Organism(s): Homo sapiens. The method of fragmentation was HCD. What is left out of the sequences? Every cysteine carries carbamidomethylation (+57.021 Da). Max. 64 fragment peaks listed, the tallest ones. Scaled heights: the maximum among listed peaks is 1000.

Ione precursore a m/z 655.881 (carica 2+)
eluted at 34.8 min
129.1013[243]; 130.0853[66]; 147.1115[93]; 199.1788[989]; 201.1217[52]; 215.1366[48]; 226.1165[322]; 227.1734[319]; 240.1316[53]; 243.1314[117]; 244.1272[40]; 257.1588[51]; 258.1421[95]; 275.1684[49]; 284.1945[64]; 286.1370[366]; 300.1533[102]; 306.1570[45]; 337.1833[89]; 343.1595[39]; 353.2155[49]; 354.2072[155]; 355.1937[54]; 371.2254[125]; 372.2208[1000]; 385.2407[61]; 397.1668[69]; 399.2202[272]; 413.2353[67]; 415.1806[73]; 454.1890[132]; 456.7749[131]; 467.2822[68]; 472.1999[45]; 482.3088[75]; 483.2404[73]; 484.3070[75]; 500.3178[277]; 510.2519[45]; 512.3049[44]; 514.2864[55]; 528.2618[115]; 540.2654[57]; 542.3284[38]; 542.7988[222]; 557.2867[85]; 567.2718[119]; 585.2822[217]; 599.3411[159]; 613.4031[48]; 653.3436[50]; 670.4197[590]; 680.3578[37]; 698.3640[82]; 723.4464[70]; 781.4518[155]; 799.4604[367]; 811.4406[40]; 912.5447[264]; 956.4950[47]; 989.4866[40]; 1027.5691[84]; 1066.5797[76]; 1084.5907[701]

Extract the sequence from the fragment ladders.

The precursor ion at m/z 655.881 carries charge 2+, so its neutral mass is 1309.747 Da.

The y ions, taken from the C-terminus, build up from water plus a proton (19.018):
y1 147.1115: +128.0937 = K
y2 275.1684: +128.0569 = Q
y3 372.2208: +97.0524 = P
y4 500.3178: +128.0970 = K
y5 613.4031: +113.0853 = L/I
y6 670.4197: +57.0166 = G
y7 799.4604: +129.0407 = E
y8 912.5447: +113.0843 = L/I
y9 1027.5691: +115.0244 = D
y10 1084.5907: +57.0216 = G
Interval from the last y ion to the full peptide (MH+): 226.16 = perhaps L/I + L/I

b series, read from the N-terminus, beginning at a proton (1.007):
b2 227.1734: +226.1661 = perhaps L/I + L/I
b3 284.1945: +57.0211 = G
b4 399.2202: +115.0257 = D
b5 512.3049: +113.0847 = L/I
b7 698.3640: +186.0591 = a gap consistent with A + D, or E + G

The steps fix (226.1661 Da)GDLEGLKPQK, where a mass stands for residues that they leave open. L stands for leucine or isoleucine, which have the same mass.

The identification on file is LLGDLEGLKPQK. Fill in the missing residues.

LL weighs 226.168, for the gap of 226.1661.
Peptide mass: 1309.761 Da (calculated).

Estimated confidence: 99%
Peak assignments:
  372.2208 y3
  199.1788 a2
  1084.5907 y10
  670.4197 y6
  799.4604 y7
  286.1370 int(LGD)
  226.1165 int(PQ)
  227.1734 b2
  500.3178 y4
  399.2202 b4
  912.5447 y8
  129.1013 y1-H2O
  542.7988 y10++
  599.3411 y11++
  781.4518 y7-H2O
  456.7749 y8++
  371.2254 a4
  243.1314 int(LE)
  300.1533 int(LEG)
  258.1421 y2-NH3
  147.1115 y1
  1027.5691 y9
  698.3640 b7
  1066.5797 y10-H2O
  484.3070 a5
  415.1806 int(GDLE)
  413.2353 int(LEGL)
  130.0853 y1-NH3
  284.1945 b3
  514.2864 y9++
  355.1937 y3-NH3
  257.1588 y2-H2O
  275.1684 y2
  613.4031 y5
  215.1366 int(LE-CO)
  512.3049 b5
  680.3578 b7-H2O